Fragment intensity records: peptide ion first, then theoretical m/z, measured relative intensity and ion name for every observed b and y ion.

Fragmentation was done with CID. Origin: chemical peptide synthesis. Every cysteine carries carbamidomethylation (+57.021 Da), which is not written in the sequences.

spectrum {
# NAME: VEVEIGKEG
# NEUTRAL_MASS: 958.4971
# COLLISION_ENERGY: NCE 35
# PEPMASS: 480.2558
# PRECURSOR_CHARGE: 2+
mass/charge,Height,Ion
205.082,4,y(2)+
229.118,73,b(2)+
252.145,2,y(5)++
316.666,1,y(6)++
328.187,21,b(3)+
333.177,10,y(3)+
366.200,15,y(7)++
378.219,3,b(7)++
390.198,63,y(4)+
430.722,2,y(8)++
442.740,39,b(8)++
457.229,40,b(4)+
503.282,35,y(5)+
570.313,58,b(5)+
627.335,8,b(6)+
632.325,50,y(6)+
731.393,100,y(7)+
755.430,13,b(7)+
860.436,3,y(8)+
884.472,2,b(8)+
}

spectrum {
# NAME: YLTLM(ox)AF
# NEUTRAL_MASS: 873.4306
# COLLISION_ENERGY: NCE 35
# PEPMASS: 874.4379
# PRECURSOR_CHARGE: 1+
mass/charge,Height,Ion
277.155,1,b(2)+
378.202,4,b(3)+
384.159,28,y(3)+
491.286,3,b(4)+
497.243,12,y(4)+
598.291,25,y(5)+
638.322,36,b(5)+
709.359,100,b(6)+
711.375,2,y(6)+
}

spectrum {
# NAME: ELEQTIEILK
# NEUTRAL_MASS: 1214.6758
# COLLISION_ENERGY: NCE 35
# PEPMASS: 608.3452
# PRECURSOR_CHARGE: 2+
mass/charge,Height,Ion
243.134,9,b(2)+
260.197,20,y(2)+
308.207,1,y(5)++
358.731,1,y(6)++
372.177,6,b(3)+
373.281,26,y(3)+
422.761,15,y(7)++
487.282,22,y(8)++
500.235,5,b(4)+
502.324,100,y(4)+
543.824,7,y(9)++
601.283,6,b(5)+
615.408,41,y(5)+
714.367,12,b(6)+
716.455,89,y(6)+
843.409,4,b(7)+
844.514,37,y(7)+
956.494,8,b(8)+
973.556,32,y(8)+
1069.578,9,b(9)+
1086.641,1,y(9)+
}

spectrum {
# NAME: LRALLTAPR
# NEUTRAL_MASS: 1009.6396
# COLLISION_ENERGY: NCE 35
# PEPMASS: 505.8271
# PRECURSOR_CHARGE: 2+
mass/charge,Height,Ion
175.119,13,y(1)+
227.660,25,b(4)++
270.192,22,b(2)+
272.172,10,y(2)+
284.202,13,b(5)++
341.230,3,b(3)+
343.209,10,y(3)+
418.771,1,b(8)++
444.257,29,y(4)+
449.285,32,y(8)++
454.314,5,b(4)+
557.341,28,y(5)+
567.398,8,b(5)+
668.445,11,b(6)+
670.425,24,y(6)+
739.482,67,b(7)+
741.462,100,y(7)+
836.535,15,b(8)+
897.563,3,y(8)+
}

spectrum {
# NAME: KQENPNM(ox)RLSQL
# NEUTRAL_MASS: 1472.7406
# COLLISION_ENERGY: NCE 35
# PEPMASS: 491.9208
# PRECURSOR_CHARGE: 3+
mass/charge,Height,Ion
260.160,3,y(2)+
347.193,4,y(3)+
356.175,3,b(6)++
429.692,5,b(7)++
439.232,1,y(7)++
460.277,4,y(4)+
500.246,5,b(4)+
507.743,7,b(8)++
564.285,25,b(9)++
607.801,20,b(10)++
609.301,3,y(10)++
616.378,3,y(5)+
671.830,100,b(11)++
673.330,17,y(11)++
763.413,3,y(6)+
}

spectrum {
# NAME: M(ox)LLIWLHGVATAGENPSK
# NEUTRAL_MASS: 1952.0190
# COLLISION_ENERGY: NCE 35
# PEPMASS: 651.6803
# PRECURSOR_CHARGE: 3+
mass/charge,Height,Ion
234.145,1,y(2)+
261.127,20,b(2)+
287.645,3,y(5)++
316.156,1,y(6)++
331.198,5,y(3)+
374.211,32,b(3)+
402.198,9,y(8)++
437.717,8,y(9)++
445.241,9,y(4)+
462.262,5,b(7)++
487.295,13,b(4)+
490.773,8,b(8)++
515.762,4,y(11)++
540.307,24,b(9)++
574.283,14,y(5)+
575.826,44,b(10)++
584.291,15,y(12)++
626.350,51,b(11)++
631.305,95,y(6)+
640.833,25,y(13)++
661.868,10,b(12)++
673.374,11,b(5)+
690.379,14,b(13)++
702.342,24,y(7)+
733.873,43,y(14)++
754.900,14,b(14)++
786.458,8,b(6)+
790.415,89,y(15)++
803.389,28,y(8)+
811.922,11,b(15)++
846.957,100,y(16)++
860.448,5,b(16)++
874.427,28,y(9)+
903.499,10,y(17)++
923.517,3,b(7)+
973.495,3,y(10)+
980.539,4,b(8)+
1030.516,5,y(11)+
1079.607,6,b(9)+
1150.644,8,b(10)+
1167.575,1,y(12)+
}

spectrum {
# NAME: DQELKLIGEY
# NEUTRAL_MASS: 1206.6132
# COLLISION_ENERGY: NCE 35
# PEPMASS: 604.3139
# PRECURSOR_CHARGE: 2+
mass/charge,Height,Ion
182.081,21,y(1)+
244.093,11,b(2)+
311.124,3,y(2)+
368.145,38,y(3)+
373.135,13,b(3)+
420.745,1,b(7)++
449.256,2,b(8)++
481.229,15,y(4)+
482.771,5,y(8)++
486.219,19,b(4)+
513.777,43,b(9)++
546.800,3,y(9)++
594.313,23,y(5)+
614.314,3,b(5)+
722.408,17,y(6)+
727.398,14,b(6)+
835.492,15,y(7)+
840.483,100,b(7)+
897.504,10,b(8)+
964.535,24,y(8)+
1026.547,55,b(9)+
}

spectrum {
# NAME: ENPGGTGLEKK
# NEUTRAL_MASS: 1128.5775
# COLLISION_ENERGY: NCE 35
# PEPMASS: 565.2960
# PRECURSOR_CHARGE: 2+
mass/charge,Height,Ion
244.093,3,b(2)+
275.208,3,y(2)+
443.753,24,y(9)++
492.243,1,b(10)++
500.775,6,y(10)++
556.236,100,b(6)+
732.425,1,y(7)+
789.446,1,y(8)+
855.384,2,b(9)+
886.499,12,y(9)+
}

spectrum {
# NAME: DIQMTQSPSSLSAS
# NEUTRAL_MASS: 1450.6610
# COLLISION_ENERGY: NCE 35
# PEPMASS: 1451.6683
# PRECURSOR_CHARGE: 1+
mass/charge,Height,Ion
488.217,1,b(4)+
589.265,3,b(5)+
648.320,48,y(7)+
717.324,5,b(6)+
735.352,25,y(8)+
804.356,28,b(7)+
863.411,8,y(9)+
901.408,1,b(8)+
964.458,14,y(10)+
988.440,6,b(9)+
1075.472,13,b(10)+
1095.499,13,y(11)+
1188.557,100,b(11)+
1223.557,15,y(12)+
1275.589,48,b(12)+
1346.626,92,b(13)+
}

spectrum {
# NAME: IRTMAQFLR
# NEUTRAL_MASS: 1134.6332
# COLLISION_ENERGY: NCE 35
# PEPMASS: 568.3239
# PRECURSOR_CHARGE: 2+
mass/charge,Height,Ion
175.119,19,y(1)+
270.192,12,b(2)+
282.169,1,y(4)++
288.203,11,y(2)+
351.192,2,b(6)++
371.240,3,b(3)+
424.726,9,b(7)++
433.731,3,y(7)++
435.271,9,y(3)+
481.268,4,b(8)++
502.281,9,b(4)+
511.782,16,y(8)++
563.330,7,y(4)+
573.318,4,b(5)+
634.367,21,y(5)+
701.376,29,b(6)+
765.408,23,y(6)+
848.445,48,b(7)+
866.455,100,y(7)+
961.529,56,b(8)+
}